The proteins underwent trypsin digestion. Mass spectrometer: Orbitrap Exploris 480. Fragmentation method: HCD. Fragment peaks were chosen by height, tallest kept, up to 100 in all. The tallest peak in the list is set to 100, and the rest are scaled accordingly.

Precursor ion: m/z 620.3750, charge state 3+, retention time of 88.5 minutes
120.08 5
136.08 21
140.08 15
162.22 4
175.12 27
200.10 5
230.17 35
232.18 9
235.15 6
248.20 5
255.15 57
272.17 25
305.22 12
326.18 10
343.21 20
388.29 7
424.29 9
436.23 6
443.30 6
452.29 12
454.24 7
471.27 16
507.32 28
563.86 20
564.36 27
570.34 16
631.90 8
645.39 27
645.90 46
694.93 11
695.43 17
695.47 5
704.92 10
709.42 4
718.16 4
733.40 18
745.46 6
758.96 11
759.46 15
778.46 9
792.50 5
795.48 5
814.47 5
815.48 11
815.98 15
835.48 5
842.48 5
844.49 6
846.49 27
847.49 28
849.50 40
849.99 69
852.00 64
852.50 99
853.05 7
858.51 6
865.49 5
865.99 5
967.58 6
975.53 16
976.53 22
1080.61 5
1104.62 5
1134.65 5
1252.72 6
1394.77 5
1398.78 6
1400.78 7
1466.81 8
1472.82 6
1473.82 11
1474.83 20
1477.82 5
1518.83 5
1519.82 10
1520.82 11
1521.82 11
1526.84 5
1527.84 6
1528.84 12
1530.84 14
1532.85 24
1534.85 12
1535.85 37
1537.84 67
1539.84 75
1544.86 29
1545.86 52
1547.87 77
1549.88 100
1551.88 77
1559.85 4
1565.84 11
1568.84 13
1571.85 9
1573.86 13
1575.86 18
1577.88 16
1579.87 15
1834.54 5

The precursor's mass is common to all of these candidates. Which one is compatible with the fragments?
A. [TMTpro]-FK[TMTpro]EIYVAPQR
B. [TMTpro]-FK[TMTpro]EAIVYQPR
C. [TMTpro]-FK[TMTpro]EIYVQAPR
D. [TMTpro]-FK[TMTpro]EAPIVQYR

C. Count of matched b and y ions: 11 for A, 6 for B, 14 for C and 5 for D.

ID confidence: 0.99
Fragment ions: immonium F at 120.08, immonium Y at 136.08, y1 at 175.12, y2-17 at 255.15, y2 at 272.17, intact tag at 305.22, y3-17 at 326.18, y3 at 343.21, a1 at 424.29, b1 at 452.29, y4-17 at 454.24, y4 at 471.27, b3(2+) at 507.32, b4(2+) at 563.86, b4(2+) M+1 at 564.36, y5 at 570.34, b5(2+) at 645.39, b6(2+) at 694.93, b6(2+) M+1 at 695.43, y6 at 733.40, b7(2+) at 758.96, b7(2+) M+1 at 759.46, y7 at 846.49, y7 M+1 at 847.49, y8 at 975.53